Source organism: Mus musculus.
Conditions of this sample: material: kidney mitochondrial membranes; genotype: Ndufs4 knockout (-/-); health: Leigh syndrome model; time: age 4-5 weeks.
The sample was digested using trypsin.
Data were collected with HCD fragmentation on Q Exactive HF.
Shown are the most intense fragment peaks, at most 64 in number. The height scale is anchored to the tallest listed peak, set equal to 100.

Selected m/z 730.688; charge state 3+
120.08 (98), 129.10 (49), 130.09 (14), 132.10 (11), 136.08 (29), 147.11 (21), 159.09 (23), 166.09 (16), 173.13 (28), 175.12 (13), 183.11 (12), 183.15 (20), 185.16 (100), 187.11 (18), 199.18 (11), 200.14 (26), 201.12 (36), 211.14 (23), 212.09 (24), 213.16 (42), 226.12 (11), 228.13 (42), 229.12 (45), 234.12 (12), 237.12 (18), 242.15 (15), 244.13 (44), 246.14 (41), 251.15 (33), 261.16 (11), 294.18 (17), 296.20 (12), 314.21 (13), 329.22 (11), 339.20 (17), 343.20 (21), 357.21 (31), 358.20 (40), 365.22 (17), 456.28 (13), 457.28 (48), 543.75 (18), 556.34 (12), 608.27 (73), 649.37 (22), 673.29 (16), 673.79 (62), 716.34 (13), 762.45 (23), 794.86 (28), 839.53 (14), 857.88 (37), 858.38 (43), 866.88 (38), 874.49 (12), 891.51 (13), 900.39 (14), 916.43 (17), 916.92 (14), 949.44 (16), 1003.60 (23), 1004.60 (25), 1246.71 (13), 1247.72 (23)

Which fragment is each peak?
132.10 → y1+ +L
246.14 → y2+ +N
673.29 → b6+
949.44 → b8+ +LY
543.75 → b9++ +H
608.27 → b10++ +E
673.79 → b11++ +M
794.86 → b13++ +IE
866.88 → b15++ +SG
228.13 → y2-H2O+
229.12 → y2-NH3+
857.88 → b15-H2O++
858.38 → b15-NH3++
226.12 → internal-SGV-H2O
244.13 → internal-SGV
357.21 → internal-SGVI
136.08 → imm(Y)

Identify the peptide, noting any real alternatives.
TREGNDLYHEMIESGVINL (prob. 0.99)

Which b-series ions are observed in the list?
b6, b8, b9, b10, b11, b13 and b15.